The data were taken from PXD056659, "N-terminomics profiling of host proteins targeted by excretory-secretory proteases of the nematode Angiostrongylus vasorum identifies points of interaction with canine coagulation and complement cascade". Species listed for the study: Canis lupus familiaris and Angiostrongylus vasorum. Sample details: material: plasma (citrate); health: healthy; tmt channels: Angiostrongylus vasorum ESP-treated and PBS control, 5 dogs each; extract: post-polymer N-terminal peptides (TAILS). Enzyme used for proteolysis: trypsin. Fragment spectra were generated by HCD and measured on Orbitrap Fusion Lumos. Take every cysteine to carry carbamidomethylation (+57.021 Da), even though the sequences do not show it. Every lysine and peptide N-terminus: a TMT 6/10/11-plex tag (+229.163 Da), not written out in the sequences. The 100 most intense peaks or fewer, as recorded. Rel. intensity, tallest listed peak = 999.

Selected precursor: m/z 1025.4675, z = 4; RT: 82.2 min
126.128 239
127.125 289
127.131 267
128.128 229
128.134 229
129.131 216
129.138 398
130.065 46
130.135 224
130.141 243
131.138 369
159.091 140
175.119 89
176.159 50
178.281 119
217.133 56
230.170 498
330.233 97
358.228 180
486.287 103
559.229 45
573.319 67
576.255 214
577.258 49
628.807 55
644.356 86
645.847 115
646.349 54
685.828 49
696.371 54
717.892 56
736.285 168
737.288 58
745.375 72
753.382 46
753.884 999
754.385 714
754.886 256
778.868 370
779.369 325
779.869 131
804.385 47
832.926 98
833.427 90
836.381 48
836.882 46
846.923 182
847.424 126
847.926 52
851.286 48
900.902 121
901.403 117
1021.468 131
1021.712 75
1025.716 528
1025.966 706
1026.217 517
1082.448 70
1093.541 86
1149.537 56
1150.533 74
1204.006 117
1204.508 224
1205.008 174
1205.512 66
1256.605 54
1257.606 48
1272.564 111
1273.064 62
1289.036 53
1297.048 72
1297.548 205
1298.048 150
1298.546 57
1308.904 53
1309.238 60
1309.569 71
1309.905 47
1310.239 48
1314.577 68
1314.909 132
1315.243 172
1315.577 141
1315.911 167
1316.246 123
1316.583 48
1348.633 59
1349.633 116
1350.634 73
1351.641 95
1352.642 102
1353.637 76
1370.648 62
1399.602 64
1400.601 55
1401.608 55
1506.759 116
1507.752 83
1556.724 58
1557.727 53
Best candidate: QQSACKETDWPFCSDEDWNYKCPSGCR
Match confidence: 99%
Theoretical neutral mass: 4097.8373 Da
Matched intensity: 70%
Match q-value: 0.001
Source protein: Fibrinogen alpha chain (FGA, A0A8I3NBI4)
Location: 43-69
Measured neutral mass: 4097.841 Da
Peaks accounted for: 126.128 (reporter ion), 127.125 (reporter ion), 127.131 (reporter ion), 128.128 (reporter ion), 128.134 (reporter ion), 129.131 (reporter ion), 129.138 (reporter ion), 130.135 (reporter ion), 130.141 (reporter ion), 131.138 (reporter ion), 159.091 (Imm-W), 175.119 (y1), 230.170 (tag ion), 330.233 (a1), 358.228 (b1), 486.287 (b2), 559.229 (y5-NH3), 573.319 (b3), 576.255 (y5), 577.258 (y5 iso1), 628.807 (y8^2), 644.356 (b4), 645.847 (b7^2), 646.349 (b7^2 iso1), 685.828 (y9^2), 696.371 (b8^2), 736.285 (y6), 737.288 (y6 iso1), 745.375 (b9-NH3^2), 753.884 (b9^2), 754.385 (b9^2 iso1), 754.886 (b9^2 iso2), 778.868 (y10^2), 779.369 (y10^2 iso1), 779.869 (y10^2 iso2), 804.385 (b5), 836.381 (y11^2), 836.882 (y11^2 iso1), 846.923 (b10^2), 847.424 (b10^2 iso1), 847.926 (b10^2 iso2), 900.902 (y12^2), 901.403 (y12^2 iso1), 1093.541 (y7), 1204.006 (y17^2), 1204.508 (y17^2 iso1), 1205.008 (y17^2 iso2), 1205.512 (y17^2 iso3), 1256.605 (y8), 1257.606 (y8 iso1), 1297.048 (y18^2), 1297.548 (y18^2 iso1), 1298.048 (y18^2 iso2), 1298.546 (y18^2 iso3), 1308.904 (b26^3), 1309.238 (b26^3 iso1), 1309.569 (b26^3 iso2), 1309.905 (b26^3 iso3), 1352.642 (y9-H2O), 1353.637 (y9-H2O iso1), 1370.648 (y9), 1506.759 (b9), 1507.752 (b9 iso1), 1556.724 (y10), 1557.727 (y10 iso1)